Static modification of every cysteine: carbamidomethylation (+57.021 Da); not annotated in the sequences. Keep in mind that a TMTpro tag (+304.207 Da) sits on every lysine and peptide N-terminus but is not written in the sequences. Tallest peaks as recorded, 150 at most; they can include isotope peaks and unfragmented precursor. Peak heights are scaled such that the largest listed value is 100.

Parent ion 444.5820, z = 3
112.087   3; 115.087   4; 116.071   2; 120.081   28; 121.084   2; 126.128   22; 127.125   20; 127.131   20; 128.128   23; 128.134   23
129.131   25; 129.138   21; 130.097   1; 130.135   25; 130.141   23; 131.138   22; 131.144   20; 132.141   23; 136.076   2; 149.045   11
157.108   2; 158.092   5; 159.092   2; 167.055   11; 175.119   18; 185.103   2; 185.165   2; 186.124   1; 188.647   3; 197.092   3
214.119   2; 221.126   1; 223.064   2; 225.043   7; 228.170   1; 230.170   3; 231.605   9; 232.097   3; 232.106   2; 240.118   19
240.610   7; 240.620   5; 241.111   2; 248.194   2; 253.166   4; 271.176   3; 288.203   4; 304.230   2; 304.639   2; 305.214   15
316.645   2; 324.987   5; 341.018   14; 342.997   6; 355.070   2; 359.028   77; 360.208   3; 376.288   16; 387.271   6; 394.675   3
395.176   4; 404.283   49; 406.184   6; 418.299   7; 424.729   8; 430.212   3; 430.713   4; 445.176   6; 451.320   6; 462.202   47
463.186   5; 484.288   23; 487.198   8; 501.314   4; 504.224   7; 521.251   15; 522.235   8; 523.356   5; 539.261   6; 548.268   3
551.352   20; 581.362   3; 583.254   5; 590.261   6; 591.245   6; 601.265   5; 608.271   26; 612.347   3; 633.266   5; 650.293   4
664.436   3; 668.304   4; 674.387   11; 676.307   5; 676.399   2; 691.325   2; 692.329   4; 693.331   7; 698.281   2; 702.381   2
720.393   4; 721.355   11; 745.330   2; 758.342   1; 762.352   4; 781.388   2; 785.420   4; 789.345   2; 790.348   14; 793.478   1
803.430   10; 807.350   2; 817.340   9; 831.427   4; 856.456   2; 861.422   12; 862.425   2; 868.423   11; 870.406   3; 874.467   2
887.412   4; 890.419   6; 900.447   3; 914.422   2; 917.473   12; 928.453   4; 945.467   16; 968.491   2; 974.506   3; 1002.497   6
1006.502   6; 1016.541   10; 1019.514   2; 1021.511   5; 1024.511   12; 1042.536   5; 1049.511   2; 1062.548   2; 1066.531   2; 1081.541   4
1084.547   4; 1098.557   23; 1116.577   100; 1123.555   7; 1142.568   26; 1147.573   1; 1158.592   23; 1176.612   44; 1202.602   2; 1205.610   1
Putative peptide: VFLENVIR + a calcium ion in place of two protons (+37.947 Da) (site open) - 90%
Observed mass: 1330.724 Da
Peak assignments: 175.119: y1 | 288.203: y2 | 387.271: y3 | 501.314: y4 | 668.304: y5 | 781.388: y6 | 928.453: y7 | 404.283: b1 | 551.352: b2 | 664.436: b3 | 831.427: b4 | 945.467: b5 | 157.108: y1-H2O | 158.092: y1-NH3 | 271.176: y2-NH3 | 484.288: y4-NH3 | 650.293: y5-H2O | 376.288: a1 | 523.356: a2 | 803.430: a4 | 917.473: a5 | 112.087: Imm-R-NH3 | 120.081: Imm-F | 305.214: intact tag | 126.128: reporter | 127.125: reporter | 127.131: reporter | 128.128: reporter | 128.134: reporter | 129.131: reporter | 129.138: reporter | 130.135: reporter | 130.141: reporter | 131.138: reporter | 131.144: reporter | 132.141: reporter | 121.084: Imm-F+i

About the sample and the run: The sample is from Mus musculus. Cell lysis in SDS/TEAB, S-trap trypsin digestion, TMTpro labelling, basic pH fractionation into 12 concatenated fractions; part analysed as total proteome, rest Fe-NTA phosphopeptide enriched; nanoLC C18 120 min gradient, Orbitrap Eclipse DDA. The sample: material: chondrocytes; extract: total protein (unenriched); fraction: 03. Digestion enzyme: trypsin.